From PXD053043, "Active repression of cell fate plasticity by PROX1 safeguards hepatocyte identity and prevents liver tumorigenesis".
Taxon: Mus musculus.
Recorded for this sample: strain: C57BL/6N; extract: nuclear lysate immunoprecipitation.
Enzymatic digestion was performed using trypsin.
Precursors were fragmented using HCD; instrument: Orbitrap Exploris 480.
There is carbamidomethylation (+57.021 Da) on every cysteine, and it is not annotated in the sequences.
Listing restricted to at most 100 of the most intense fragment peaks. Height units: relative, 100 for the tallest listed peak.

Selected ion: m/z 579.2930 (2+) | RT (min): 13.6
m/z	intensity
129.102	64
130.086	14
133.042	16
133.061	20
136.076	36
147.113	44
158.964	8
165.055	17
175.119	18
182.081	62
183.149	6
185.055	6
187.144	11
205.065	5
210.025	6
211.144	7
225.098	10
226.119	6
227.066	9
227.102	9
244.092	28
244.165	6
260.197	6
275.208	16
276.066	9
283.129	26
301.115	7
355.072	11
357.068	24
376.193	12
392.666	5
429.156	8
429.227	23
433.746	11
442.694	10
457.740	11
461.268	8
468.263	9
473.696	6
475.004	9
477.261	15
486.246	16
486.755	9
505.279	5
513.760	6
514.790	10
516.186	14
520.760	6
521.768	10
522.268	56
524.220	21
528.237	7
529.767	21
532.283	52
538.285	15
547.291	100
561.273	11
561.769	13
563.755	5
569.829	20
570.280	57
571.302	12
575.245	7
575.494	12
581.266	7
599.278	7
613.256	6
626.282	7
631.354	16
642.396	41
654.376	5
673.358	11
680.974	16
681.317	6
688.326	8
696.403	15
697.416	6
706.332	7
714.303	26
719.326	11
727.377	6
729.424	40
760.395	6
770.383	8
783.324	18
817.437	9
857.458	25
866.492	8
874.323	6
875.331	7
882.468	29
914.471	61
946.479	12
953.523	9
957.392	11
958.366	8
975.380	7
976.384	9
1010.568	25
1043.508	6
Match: GM[+15.9949]SHSPSVALR
Assignment confidence: 0.90
Could also be: none in contention
Precursor error: +4.8 ppm | Explained intensity: 21% | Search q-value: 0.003 | Protein match: Prospero homeobox protein 1 (Prox1, P48437) | Protein positions: 175-185 | Protein's organism: Mus musculus | Neutral mass: 1156.571 Da | Stretches of unproven order: G1-M2, P6-L10
Peak annotations: 175.119 = y1 +R; 642.396 = y6; 729.424 = y7 +S; 866.492 = y8 +H; 433.746 = y8 2+; 953.523 = y9 +S; 477.261 = y9 2+; 205.065 = b2 +GM[+15.9949]; 429.156 = b4 +SH; 516.186 = b5 +S; 468.263 = y9-H2O 2+; 547.291 = precursor-CH4SO 2+; 570.280 = precursor-H2O 2+
Likely co-fragmented peptide: DQGPEVGVSNR (2+, m/z 579.28): 244.092 = b2; 301.115 = b3; 376.193 = y3; 532.283 = y5; 626.282 = b6; 631.354 = y6; 760.395 = y7; 914.471 = y9